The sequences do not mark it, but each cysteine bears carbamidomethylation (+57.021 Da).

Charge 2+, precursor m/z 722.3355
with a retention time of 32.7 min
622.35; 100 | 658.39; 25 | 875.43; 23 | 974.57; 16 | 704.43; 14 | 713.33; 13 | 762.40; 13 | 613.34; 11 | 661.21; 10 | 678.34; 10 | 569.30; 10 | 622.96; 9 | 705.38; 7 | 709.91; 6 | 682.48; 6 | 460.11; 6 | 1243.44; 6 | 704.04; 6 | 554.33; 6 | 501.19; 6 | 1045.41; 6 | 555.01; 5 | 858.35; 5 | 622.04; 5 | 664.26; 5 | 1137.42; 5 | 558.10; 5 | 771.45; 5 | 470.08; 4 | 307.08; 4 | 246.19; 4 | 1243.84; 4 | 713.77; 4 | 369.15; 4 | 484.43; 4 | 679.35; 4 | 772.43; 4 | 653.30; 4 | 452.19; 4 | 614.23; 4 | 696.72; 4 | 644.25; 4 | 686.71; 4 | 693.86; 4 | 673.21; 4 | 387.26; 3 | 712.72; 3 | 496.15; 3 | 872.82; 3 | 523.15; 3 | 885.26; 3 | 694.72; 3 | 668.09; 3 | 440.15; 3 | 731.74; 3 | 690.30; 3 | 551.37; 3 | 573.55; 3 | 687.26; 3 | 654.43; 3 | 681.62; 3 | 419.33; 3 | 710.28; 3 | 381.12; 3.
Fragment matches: y2 +CK at 307.08, y4 +GH at 501.19, y5 +C at 661.21, y6 +T at 762.40, y7 +I at 875.43, y8 +V at 974.57, y9 +A at 1045.41, y11++ +PT at 622.35, b6 at 569.30, b7 +I at 682.48, b11 at 1137.42, y5-NH3 at 644.25, y7-NH3 at 858.35, y11-H2O++ at 613.34, b4-H2O at 381.12, b5-H2O at 452.19, b6-H2O at 551.37, p-H2O++ at 713.33
Candidate peptides:
- AEPTAVITCGHCK [0.99]
Mods: only the fixed ones
Monoisotopic mass: 1442.6646 Da
Precursor error: -5.7 ppm
Intensity explained: 52%
Backbone bonds with an ion: 8 of 12
From protein: RRM domain-containing protein (AB1Y20_020792, A0AB34JVR5)
Location: 39-51
Precursor neutral mass: 1442.656 Da
Order taken from the database: A1-E2, P3-T4, G10-H11, C12-K13

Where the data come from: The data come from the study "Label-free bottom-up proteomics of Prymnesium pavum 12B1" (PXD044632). The sample was obtained from Prymnesium parvum. The sample: strain: 12B1; material: lyophilized cell pellet; extract: tryptic peptides (urea/SDS lysate). The digest was prepared with trypsin. Mass spectrometer: Orbitrap Fusion. Fragmentation method: CID. Fragment masses are of low resolution, good to about 0.5 m/z.